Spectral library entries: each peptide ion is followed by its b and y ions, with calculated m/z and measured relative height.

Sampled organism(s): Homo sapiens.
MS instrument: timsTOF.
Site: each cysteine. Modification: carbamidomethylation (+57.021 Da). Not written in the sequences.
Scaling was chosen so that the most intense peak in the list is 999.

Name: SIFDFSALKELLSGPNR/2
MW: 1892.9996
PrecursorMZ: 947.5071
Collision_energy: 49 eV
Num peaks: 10
443.236 814 y(4)
463.219 490 b(4)
530.268 83 y(5)
643.352 657 y(6)
756.436 527 y(7)
885.479 500 y(8)
1013.574 999 y(9)
1126.658 324 y(10)
1138.578 120 b(10)
1197.695 564 y(11)

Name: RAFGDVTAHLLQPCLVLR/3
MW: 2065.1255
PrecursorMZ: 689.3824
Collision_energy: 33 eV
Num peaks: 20
478.241 759 b(9)(2+)
499.794 135 y(8)(2+)
500.355 144 y(4)
534.783 999 b(10)(2+)
547.262 221 b(5)
591.325 375 b(11)(2+)
624.866 331 y(10)(2+)
646.331 250 b(6)
655.354 403 b(12)(2+)
660.386 120 y(5)
747.378 346 b(7)
757.439 581 y(6)
760.443 370 y(13)(2+)
818.416 615 b(8)
885.497 307 y(7)
946.514 67 b(17)(2+)
955.474 187 b(9)
998.582 274 y(8)
1068.558 341 b(10)
1111.666 394 y(9)

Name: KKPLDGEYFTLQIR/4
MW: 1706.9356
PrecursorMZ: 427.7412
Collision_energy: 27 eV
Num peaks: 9
288.203 706 y(2)
416.262 448 y(3)
466.248 999 b(8)(2+)
467.334 689 b(4)
529.346 491 y(4)
539.782 818 b(9)(2+)
630.393 879 y(5)
768.425 663 b(7)
931.488 336 b(8)

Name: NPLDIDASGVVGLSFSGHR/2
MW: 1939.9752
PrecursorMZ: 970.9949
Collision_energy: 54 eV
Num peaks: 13
312.178 548 y(2)
325.187 395 b(3)
440.214 717 b(4)
553.298 459 b(5)
668.325 435 b(6)
690.332 467 y(6)
739.362 427 b(7)
860.437 685 y(8)
959.506 467 y(9)
1115.596 999 y(11)
1202.628 370 y(12)
1273.665 491 y(13)
1388.692 274 y(14)

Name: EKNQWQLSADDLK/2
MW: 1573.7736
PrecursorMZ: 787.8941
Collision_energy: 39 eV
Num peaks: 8
372.188 999 b(3)
490.251 666 y(4)
500.246 520 b(4)
561.288 656 y(5)
648.320 500 y(6)
686.326 780 b(5)
889.463 208 y(8)
1317.643 239 y(11)

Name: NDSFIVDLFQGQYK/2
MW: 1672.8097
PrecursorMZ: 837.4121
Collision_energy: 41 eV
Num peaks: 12
464.178 393 b(4)
495.256 488 y(4)
577.262 559 b(5)
623.315 527 y(5)
676.330 590 b(6)
770.383 503 y(6)
791.357 535 b(7)
883.467 464 y(7)
904.441 228 b(8)
998.494 999 y(8)
1097.563 275 y(9)
1210.647 181 y(10)

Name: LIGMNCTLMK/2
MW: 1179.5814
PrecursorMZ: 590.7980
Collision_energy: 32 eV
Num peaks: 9
492.285 583 y(4)
529.280 379 b(5)
652.316 953 y(5)
766.359 999 y(6)
790.359 564 b(7)
897.399 564 y(7)
903.443 564 b(8)
954.421 768 y(8)
1067.505 111 y(9)

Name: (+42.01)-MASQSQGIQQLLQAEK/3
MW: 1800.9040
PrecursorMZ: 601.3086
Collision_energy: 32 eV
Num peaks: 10
351.213 631 y(6)(2+)
415.243 999 y(7)(2+)
479.272 860 y(8)(2+)
535.814 750 y(9)(2+)
732.298 593 b(7)
829.478 636 y(7)
845.382 664 b(8)
957.536 655 y(8)
973.441 459 b(9)
1070.620 296 y(9)

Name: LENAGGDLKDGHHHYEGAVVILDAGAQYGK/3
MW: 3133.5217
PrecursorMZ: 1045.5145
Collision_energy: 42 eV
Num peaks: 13
428.214 423 b(4)
495.256 999 y(4)
623.315 658 y(6)
657.284 294 b(7)
694.352 588 y(7)
770.368 799 b(8)
887.401 811 b(16)(2+)
898.463 940 b(9)
1000.964 729 b(19)(2+)
1035.547 987 y(10)
1134.615 341 y(11)
1285.125 599 b(25)(2+)
1354.165 694 y(26)(2+)

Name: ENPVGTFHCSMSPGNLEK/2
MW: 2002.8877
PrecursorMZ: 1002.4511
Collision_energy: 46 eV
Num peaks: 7
244.093 440 b(2)
440.214 313 b(4)
497.235 999 b(5)
598.283 753 b(6)
657.357 298 y(6)
882.410 656 b(8)
962.461 611 y(9)

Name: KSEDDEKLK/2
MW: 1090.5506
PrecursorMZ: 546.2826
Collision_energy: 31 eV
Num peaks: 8
388.292 874 y(3)
460.204 500 b(4)
517.334 819 y(4)
632.361 999 y(5)
747.388 125 y(6)
832.368 819 b(7)
876.431 763 y(7)
963.463 319 y(8)

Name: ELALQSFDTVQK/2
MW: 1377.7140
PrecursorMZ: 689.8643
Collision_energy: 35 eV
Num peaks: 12
243.134 449 b(2)
314.171 939 b(3)
427.255 329 b(4)
475.287 362 y(4)
555.314 389 b(5)
590.314 496 y(5)
737.383 670 y(6)
789.414 309 b(7)
824.415 369 y(7)
952.473 999 y(8)
1065.557 577 y(9)
1136.595 724 y(10)

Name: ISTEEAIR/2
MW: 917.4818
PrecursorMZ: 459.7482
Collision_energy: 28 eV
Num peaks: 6
359.240 300 y(3)
488.283 368 y(4)
560.256 306 b(5)
617.325 625 y(5)
718.373 803 y(6)
805.405 999 y(7)